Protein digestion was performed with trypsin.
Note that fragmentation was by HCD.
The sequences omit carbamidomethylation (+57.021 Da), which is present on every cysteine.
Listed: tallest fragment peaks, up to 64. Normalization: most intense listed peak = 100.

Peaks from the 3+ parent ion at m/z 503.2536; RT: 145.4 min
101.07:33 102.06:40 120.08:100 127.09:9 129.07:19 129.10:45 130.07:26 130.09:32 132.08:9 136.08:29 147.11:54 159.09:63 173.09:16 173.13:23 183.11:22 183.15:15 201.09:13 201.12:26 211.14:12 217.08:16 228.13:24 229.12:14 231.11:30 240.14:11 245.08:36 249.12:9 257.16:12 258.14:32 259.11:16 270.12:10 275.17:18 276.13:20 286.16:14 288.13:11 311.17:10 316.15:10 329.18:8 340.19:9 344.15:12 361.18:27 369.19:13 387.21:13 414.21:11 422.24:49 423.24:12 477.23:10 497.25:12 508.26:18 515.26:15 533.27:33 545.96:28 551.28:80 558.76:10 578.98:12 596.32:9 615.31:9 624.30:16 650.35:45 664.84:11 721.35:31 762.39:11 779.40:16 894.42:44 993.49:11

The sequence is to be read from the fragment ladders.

Precursor m/z 503.2536 at 3+ works out to 1506.739 Da neutral mass.

y series, C-terminal end first, starting from the mass of water plus a proton (19.018):
y1 147.11: +128.09 = K
y2 275.17: +128.06 = Q
y3 422.24: +147.07 = F
y4 551.28: +129.04 = E
y5 650.35: +99.07 = V
y6 779.40: +129.05 = E
y7 894.42: +115.02 = D
y8 993.49: +99.07 = V
The last y ion falls 514.26 short of MH+, which corresponds to unidentified residues

b-ion ladder, read starting at the N-terminus, from a single proton (1.007):
b 129.07: +128.06 = possibly Q, or A + G (order not shown)
b 228.13: +99.06 = V
b 414.21: +186.08 = W
b 515.26: +101.05 = T

Partial sequence: {128.06}VWTVDEVEFQK.

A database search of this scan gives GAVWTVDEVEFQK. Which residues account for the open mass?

Gap 128.06 -> GA (128.059)
The peptide's calculated mass is 1506.735 Da.

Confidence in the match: confident, 99%
Assigned peaks:
- 120.08: imm(F)
- 551.28: y4
- 159.09: imm(W)
- 147.11: y1
- 422.24: y3
- 650.35: y5
- 129.10: y1-H2O
- 894.42: y7
- 102.06: imm(E)
- 245.08: DE internal
- 533.27: y4-H2O
- 101.07: a2
- 258.14: y2-NH3
- 130.09: y1-NH3
- 201.12: TV internal
- 228.13: b3
- 173.13: TV-CO internal
- 183.11: TV-H2O internal
- 276.13: FQ internal
- 129.07: b2
- 275.17: y2
- 779.40: y6
- 217.08: DE-CO internal
- 515.26: b5
- 286.16: VW internal
- 229.12: EV internal
- 257.16: y2-H2O
- 497.25: y8^2
- 344.15: VDE internal
- 288.13: WT internal
- 993.49: y8
- 414.21: b4
- 270.12: WT-H2O internal
- 316.15: TVD internal
- 596.32: b6-H2O